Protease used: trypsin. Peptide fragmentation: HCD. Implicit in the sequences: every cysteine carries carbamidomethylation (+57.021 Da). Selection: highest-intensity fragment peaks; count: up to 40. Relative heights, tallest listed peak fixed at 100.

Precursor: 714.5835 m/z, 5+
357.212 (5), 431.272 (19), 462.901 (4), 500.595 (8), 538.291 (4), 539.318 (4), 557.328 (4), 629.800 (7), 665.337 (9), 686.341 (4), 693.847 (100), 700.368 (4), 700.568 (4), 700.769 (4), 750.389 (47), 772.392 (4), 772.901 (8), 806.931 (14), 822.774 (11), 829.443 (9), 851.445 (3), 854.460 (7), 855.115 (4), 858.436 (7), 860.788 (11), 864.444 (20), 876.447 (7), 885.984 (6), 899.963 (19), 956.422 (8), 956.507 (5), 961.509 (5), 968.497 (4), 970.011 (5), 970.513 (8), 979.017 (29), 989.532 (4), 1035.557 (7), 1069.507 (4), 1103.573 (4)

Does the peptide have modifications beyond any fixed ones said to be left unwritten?
Negative.

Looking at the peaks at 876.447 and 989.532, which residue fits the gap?
The gap amounts to 113.085; the matching residue is leucine or isoleucine (L/I) at residue mass 113.084.

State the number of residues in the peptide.
Length: 31 residues.

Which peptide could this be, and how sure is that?
EKVTVMSTINPTKDLLADLIGCQRLPEDQRK
How sure: 99%

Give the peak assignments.
b3 357.21; y3 431.27; y11+++ 462.90; y12+++ 500.60; y13+++ 538.29; b5-H2O 539.32; b5 557.33; y10++ 665.34; y11++ 693.85; y12++ 750.39; y6 772.39; b14++ 772.90; y13++ 806.93; y21+++ 822.77; b15++ 829.44; b8-H2O 858.44; y22+++ 860.79; y14++ 864.44; b8 876.45; b16++ 885.98; y15++ 899.96; y16++ 956.51; b18-H2O++ 970.01; b18-NH3++ 970.51; b18++ 979.02; b9 989.53; b19++ 1035.56; b10 1103.57

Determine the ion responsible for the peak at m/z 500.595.
m/z 500.595 = y12+++; the last 12 residues (IGCQRLPEDQRK), charge 3+.

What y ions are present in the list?
y3, y6, y10, y11, y12, y13, y14, y15, y16, y21 and y22.

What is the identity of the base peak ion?
For m/z 693.847, the assignment is y11++: the last 11 residues (GCQRLPEDQRK), charge 2+.